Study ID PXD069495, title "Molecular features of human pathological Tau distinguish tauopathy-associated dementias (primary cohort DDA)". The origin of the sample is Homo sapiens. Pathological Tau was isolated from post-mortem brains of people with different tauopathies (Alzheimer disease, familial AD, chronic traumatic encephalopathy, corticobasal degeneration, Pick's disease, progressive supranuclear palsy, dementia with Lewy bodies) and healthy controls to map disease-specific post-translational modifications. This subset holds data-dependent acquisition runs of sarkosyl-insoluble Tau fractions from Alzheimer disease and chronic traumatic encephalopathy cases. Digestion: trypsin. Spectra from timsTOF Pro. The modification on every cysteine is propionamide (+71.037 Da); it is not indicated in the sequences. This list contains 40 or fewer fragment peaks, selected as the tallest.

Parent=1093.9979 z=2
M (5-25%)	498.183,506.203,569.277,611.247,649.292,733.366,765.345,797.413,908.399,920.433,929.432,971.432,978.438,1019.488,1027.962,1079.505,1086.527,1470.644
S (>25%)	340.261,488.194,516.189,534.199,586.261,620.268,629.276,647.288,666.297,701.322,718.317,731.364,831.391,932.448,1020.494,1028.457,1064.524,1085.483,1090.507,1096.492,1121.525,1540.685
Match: EMSWIADTYASTIGHYDIN, secure, 99%
PTMs: none | Mass error: +8.5 ppm | Matched intensity: 53% | Bond coverage: 10 of 18 | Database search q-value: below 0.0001 | Neutral mass: 2185.981 Da | Specificity: one end was not made by the enzyme
Fragment annotation:
516.189: b4-H2O
534.199: b4
629.276: b5-H2O
647.288: b5
718.317: b6
831.391: y7
920.433: y16 2+
932.448: y8
971.432: b17 2+
1019.488: y9
1027.962: b18 2+
1028.457: b18 2+ iso1
1085.483: precursor-NH3 2+
1090.507: y10
1540.685: y14